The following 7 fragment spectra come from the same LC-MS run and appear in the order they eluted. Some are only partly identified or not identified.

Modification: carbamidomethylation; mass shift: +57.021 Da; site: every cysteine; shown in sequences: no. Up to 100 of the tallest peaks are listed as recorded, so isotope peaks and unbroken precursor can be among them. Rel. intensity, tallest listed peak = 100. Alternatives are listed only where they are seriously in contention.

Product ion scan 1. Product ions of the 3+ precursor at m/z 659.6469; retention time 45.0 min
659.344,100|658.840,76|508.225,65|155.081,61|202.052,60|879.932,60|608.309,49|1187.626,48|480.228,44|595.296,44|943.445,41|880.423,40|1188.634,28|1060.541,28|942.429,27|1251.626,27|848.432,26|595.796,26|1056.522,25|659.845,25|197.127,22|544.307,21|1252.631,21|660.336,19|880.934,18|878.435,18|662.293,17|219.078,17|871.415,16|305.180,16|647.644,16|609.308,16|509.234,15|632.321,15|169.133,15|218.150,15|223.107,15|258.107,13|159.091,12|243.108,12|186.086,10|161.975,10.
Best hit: AM[Oxidation]GGQQHPVLGNYGVM[Oxidation]SAK, probability 90%
Monoisotopic mass: 1975.9244 Da
Intensity explained: 31%
Order taken from the database: A1-M2, G3-H7, P8-L10, G11-Y13, G14-M16, A18-K19
Marked peaks:
ion	m/z
y2	218.150
y3	305.180
y6	608.309
y9	942.429
y12	1251.626
y17++	879.932
b2	219.078
y6-CH4SO	544.307
y9-CH4SO	878.435
y17-NH3++	871.415
b2-CH4SO	155.081
b7-CH4SO	662.293
GGQ internal	243.108
y6 isotope	609.308
y12 isotope	1252.631

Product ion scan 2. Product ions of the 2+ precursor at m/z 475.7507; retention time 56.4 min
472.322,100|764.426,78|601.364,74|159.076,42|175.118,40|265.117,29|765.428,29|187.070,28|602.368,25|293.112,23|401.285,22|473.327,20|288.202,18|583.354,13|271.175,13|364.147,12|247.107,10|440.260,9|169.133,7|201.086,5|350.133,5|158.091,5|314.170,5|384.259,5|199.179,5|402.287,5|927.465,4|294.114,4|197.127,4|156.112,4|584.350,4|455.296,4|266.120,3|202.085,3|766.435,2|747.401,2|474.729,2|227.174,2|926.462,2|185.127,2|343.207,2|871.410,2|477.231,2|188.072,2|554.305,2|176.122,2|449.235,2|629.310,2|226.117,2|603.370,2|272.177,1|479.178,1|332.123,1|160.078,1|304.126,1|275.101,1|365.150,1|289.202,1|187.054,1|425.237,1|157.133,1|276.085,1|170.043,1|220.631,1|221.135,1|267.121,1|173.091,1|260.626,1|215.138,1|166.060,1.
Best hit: no reliable match

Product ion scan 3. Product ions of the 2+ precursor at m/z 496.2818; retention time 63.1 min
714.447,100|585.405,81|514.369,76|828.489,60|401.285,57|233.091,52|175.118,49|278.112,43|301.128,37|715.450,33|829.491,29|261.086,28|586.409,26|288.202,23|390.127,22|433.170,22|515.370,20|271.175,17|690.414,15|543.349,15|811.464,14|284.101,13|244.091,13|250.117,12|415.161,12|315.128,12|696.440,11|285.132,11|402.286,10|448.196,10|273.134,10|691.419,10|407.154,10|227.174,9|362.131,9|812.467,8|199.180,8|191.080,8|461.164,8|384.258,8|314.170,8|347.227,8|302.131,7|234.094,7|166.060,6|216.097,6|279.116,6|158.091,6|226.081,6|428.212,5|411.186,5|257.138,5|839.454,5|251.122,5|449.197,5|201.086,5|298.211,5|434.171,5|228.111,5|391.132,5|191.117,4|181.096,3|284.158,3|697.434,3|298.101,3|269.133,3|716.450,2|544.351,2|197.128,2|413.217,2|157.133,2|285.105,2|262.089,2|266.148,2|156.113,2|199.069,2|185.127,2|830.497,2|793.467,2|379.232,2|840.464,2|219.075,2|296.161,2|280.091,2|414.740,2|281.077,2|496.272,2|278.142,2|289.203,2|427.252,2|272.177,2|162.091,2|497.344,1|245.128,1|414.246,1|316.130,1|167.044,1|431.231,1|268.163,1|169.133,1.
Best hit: YNEALLIR, probability 99%
Monoisotopic mass: 990.5498 Da
Intensity explained: 72%
Source protein: DNA topoisomerase 1 (topA, D8PC22)
Order taken from the database: none
Marked peaks:
ion	m/z
y1	175.118
y2	288.202
y3	401.285
y4	514.369
y5	585.405
y6	714.447
y7	828.489
b2	278.112
b3	407.154
y1-NH3	158.091
y2-NH3	271.175
y3-NH3	384.258
y6-H2O	696.440
y7-NH3	811.464
b2-NH3	261.086
b3-NH3	390.127
b4-NH3	461.164
a2	250.117
AL-CO internal	157.133
AL internal	185.127
LL-CO internal	199.180
EA internal	201.086
NE-CO internal	216.097
NE-H2O internal	226.081
LL internal	227.174
NE internal	244.091
EAL-H2O internal	296.161
ALL internal	298.211
EAL internal	314.170
NEA internal	315.128
EALL internal	427.252
NEAL internal	428.212
a2 isotope	251.122
b2-NH3 isotope	262.089
y2-NH3 isotope	272.177
b2 isotope	279.116
y2 isotope	289.203
NEA internal isotope	316.130
b3-NH3 isotope	391.132
y3 isotope	402.286
y4 isotope	515.370
y5 isotope	586.409
y6 isotope	715.450
y6 2nd isotope	716.450
y7-NH3 isotope	812.467
y7 isotope	829.491
y7 2nd isotope	830.497

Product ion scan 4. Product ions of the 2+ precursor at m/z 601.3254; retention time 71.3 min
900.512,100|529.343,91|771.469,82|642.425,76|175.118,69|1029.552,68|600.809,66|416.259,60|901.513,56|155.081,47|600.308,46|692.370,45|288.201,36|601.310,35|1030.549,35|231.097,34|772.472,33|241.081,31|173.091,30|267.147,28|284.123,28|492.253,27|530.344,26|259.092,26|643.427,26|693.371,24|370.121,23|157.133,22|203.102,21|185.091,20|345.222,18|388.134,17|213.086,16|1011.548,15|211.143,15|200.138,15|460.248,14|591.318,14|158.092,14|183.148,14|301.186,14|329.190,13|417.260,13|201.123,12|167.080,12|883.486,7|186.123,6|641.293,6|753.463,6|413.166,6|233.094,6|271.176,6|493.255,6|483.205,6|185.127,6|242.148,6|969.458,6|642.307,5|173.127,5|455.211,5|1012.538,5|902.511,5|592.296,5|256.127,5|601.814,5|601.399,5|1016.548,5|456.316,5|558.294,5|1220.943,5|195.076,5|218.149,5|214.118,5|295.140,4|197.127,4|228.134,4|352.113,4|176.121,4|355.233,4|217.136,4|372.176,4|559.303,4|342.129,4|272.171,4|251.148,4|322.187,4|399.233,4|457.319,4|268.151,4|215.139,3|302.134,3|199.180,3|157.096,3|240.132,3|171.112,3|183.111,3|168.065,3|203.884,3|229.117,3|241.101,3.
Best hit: ETAEKNLAAVR, probability 90%
Monoisotopic mass: 1200.6463 Da
Intensity explained: 24%
Source protein: Uncharacterized protein (NITMOv2_1976, A0A0K2GBR5)
Order taken from the database: E1-T2, E4-N6, A9-V10
Marked peaks:
ion	m/z
y1	175.118
y3	345.222
y4	416.259
y5	529.343
b2	231.097
b3	302.134
y1-NH3	158.092
y4-NH3	399.233
y8-NH3	883.486
b2-H2O	213.086
b3-H2O	284.123
b4-H2O	413.166
a2	203.102
AAV internal	242.148
LAAV internal	355.233
y1 isotope	176.121
y4 isotope	417.260
y5 isotope	530.344

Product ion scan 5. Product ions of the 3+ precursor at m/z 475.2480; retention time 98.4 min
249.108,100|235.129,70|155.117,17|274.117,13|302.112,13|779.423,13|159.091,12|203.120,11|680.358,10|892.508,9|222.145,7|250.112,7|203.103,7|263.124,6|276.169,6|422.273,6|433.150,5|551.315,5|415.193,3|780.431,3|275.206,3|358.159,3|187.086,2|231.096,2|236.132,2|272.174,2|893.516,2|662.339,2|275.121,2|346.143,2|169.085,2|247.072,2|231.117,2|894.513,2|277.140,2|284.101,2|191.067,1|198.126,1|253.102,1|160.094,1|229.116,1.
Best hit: VMDWLVEEFKK, probability 99%
Monoisotopic mass: 1422.7217 Da
Intensity explained: 26%
Source protein: Chaperone protein DnaK (dnaK, D8PE01)
Order taken from the database: V1-M2
Marked peaks:
ion	m/z
y2	275.206
y3	422.273
y4	551.315
y5	680.358
y6	779.423
y7	892.508
b2	231.117
b3	346.143
y5-H2O	662.339
a2	203.120
VEE internal	358.159
DWL internal	415.193
MDW internal	433.150
W immonium	159.091
W immonium isotope	160.094
y6 isotope	780.431
y7 isotope	893.516
y7 2nd isotope	894.513

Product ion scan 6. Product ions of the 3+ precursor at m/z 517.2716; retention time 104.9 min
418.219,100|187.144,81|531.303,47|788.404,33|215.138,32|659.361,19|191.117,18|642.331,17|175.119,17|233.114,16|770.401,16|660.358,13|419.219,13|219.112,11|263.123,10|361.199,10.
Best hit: TLAFETVEQLGWR, probability 99%
Monoisotopic mass: 1548.7936 Da
Intensity explained: 91%
Order taken from the database: T1-L2, A3-V7
Marked peaks:
ion	m/z
y1	175.119
y2	361.199
y3	418.219
y4	531.303
y5	659.361
y6	788.404
b2	215.138
y5-NH3	642.331
a2	187.144
AF-CO internal	191.117
AF internal	219.112
y3 isotope	419.219
y5 isotope	660.358

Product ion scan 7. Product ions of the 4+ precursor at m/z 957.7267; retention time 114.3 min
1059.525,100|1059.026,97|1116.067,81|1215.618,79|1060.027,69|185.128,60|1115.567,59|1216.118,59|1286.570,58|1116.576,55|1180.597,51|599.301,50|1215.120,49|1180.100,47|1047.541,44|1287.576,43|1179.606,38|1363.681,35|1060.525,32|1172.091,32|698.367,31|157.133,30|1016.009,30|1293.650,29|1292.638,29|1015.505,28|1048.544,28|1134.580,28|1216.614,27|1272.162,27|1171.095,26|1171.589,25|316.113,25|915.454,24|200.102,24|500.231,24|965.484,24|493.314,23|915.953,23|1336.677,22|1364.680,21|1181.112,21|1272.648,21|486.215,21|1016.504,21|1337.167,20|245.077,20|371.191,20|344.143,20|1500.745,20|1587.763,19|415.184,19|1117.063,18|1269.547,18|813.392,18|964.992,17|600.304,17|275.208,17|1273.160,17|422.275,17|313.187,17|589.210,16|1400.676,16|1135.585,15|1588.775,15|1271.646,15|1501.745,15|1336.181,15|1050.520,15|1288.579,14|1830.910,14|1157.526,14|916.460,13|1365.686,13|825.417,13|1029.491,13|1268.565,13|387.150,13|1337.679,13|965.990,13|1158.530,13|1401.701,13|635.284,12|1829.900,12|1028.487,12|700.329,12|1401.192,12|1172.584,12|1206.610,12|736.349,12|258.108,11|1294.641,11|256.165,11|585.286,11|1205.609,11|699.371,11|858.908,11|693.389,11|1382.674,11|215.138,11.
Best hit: ASDGTTQYFMAILTDLSEREQM[Oxidation]LEALRHTEQVK, probability 60%
Marked peaks:
ion	m/z
y6++	371.191
y17++	1050.520
y20++	1215.120
y21++	1271.646
y23++	1363.681
b12	1286.570
y20-NH3++	1206.610
b12-H2O	1268.565
b12-NH3	1269.547
y20++ isotope	1215.618
y20++ 2nd isotope	1216.118
y20++ 3rd isotope	1216.614
b12 isotope	1287.576
b12 2nd isotope	1288.579

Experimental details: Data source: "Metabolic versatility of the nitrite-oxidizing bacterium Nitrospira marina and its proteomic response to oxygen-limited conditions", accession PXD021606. This one is from Nitrospira marina Nb-295. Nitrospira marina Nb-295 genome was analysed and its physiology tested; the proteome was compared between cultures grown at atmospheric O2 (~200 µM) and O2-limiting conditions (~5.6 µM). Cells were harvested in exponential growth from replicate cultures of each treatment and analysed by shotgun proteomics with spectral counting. Sample conditions: strain: Nb-295; material: cells. Proteolysis: trypsin. Instrument: Q Exactive.